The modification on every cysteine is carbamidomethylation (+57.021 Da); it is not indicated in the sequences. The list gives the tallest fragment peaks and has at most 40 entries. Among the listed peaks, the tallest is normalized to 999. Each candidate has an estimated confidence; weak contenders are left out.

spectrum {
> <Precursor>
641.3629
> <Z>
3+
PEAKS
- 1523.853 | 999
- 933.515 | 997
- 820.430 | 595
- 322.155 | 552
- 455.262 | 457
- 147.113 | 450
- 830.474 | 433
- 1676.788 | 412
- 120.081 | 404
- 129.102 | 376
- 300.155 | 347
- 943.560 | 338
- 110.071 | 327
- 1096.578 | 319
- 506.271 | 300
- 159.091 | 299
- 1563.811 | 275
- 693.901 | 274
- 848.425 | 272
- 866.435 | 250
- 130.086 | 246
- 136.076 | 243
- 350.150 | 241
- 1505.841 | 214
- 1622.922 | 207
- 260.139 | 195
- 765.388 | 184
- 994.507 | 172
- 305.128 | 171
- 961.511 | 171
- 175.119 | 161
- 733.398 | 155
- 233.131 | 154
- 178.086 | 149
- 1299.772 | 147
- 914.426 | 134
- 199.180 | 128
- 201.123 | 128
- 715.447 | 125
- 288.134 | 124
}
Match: ADLVHSAATLLDKNNLVK
How sure: near certain, 99%
Modified residues: none
Calculated mass: 1921.0633 Da
Precursor mass error: +1.9 ppm
Bonds covered: 11 of 17
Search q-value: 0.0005
Precursor neutral mass: 1921.067 Da
Interpreted peaks: 1523.853 -> y14, 147.113 -> y1, 830.474 -> y7, 129.102 -> y1-H2O, 300.155 -> b3, 943.560 -> y8, 110.071 -> Imm-H, 1563.811 -> b15, 693.901 -> y13^2, 848.425 -> b9-H2O, 866.435 -> b9, 130.086 -> y1-NH3, 1505.841 -> y14-H2O, 1622.922 -> y15, 765.388 -> b8, 961.511 -> b10-H2O, 1299.772 -> y12, 715.447 -> y6

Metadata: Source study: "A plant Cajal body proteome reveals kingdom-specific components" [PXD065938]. Organism(s): Nicotiana benthamiana. The study isolates plant Cajal bodies from Nicotiana benthamiana leaves by fluorescence-activated nuclei and particle sorting of coilin-GFP-labelled particles and profiles them by label-free proteomics against nuclear input and negative-control samples. TurboID proximity labelling with Cajal body proteins as baits, against free TurboID, complements the isolated proteome. The deposited runs are search-engine peak list partitions, each pooling spectra from all samples of one experiment. Conditions of this sample: material: leaf nuclear fractions and isolated Cajal bodies; extract: fluorescence-activated sorted nuclei and particles, crosslink reversed; method: label-free, Orbitrap Exploris 480, top20 HCD; pooled peak list. Enzymatic digestion was performed using trypsin. Fragment m/z values are singly charged equivalents where a charge could be assigned, and as recorded otherwise.